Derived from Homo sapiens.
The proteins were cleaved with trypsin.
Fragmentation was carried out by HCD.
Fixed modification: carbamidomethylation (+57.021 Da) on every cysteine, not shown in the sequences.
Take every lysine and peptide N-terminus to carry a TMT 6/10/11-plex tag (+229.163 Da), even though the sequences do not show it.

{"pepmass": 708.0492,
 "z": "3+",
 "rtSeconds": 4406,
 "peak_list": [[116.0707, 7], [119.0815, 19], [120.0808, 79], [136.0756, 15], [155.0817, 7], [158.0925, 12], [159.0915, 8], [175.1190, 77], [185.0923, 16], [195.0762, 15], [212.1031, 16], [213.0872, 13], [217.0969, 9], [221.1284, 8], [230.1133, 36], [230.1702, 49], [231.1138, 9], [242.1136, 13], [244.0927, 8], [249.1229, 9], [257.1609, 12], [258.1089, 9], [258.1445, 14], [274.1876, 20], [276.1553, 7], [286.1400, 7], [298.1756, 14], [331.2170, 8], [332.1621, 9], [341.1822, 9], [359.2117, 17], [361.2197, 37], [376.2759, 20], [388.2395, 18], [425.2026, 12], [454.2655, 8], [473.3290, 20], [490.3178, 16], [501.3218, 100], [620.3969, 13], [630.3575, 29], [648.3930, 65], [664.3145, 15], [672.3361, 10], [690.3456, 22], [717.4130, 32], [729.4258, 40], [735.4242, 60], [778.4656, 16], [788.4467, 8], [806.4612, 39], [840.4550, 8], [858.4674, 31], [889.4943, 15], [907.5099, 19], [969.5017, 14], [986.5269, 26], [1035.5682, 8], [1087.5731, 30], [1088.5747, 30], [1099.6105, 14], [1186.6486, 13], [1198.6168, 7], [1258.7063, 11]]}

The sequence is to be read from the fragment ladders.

Precursor (3+) at m/z 708.0492: neutral mass 2121.126 Da.

y ladder, read from the C-terminal end, beginning with water plus a proton (19.018):
y1 175.1190: +156.1012 = R
y2 274.1876: +99.0686 = V
y? 630.3575: +356.1699 = a gap (residues unknown)
y? 729.4258: +99.0683 = V
y? 858.4674: +129.0416 = E
y? 986.5269: +128.0595 = Q
y? 1087.5731: +101.0462 = T
MH+ exceeds the last y ion by 1034.56, corresponding to a gap (residues unknown)

The b ions, taken from the N-terminus, build up from a proton (1.007):
b1 331.2170: +330.2097 = T with the terminal +229.16
b2 388.2395: +57.0225 = G
b3 501.3218: +113.0823 = L/I
b4 648.3930: +147.0712 = F
b5 735.4242: +87.0312 = S
b6 806.4612: +71.0370 = A
b7 907.5099: +101.0487 = T
b8 1035.5682: +128.0583 = Q

So far the sequence reads TGLFSATQTQEV{356.1699}VR, with masses in place of the unread parts. Any L could be I.

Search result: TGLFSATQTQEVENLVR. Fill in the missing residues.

356.1699: ENL, 356.170 by calculation
Its calculated mass is 2121.127 Da, and the precursor gives 2121.126.

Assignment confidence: 99%
Marked peaks:
- y1, 175.1190
- y2, 274.1876
- y5, 630.3575
- y6, 729.4258
- y7, 858.4674
- y8, 986.5269
- y9, 1087.5731
- b1, 331.2170
- b2, 388.2395
- b3, 501.3218
- b4, 648.3930
- b5, 735.4242
- b6, 806.4612
- b7, 907.5099
- b8, 1035.5682
- y1-NH3, 158.0925
- y2-NH3, 257.1609
- y7-H2O, 840.4550
- y8-NH3, 969.5017
- y10-NH3, 1198.6168
- b5-H2O, 717.4130
- b6-H2O, 788.4467
- b7-H2O, 889.4943
- a3, 473.3290
- a4, 620.3969
- a6, 778.4656
- int TQ-H2O, 212.1031
- int TQ, 230.1133
- int EN, 244.0927
- int QE, 258.1089
- imm(F), 120.0808
- intact tag, 230.1702
- y9 M+1, 1088.5747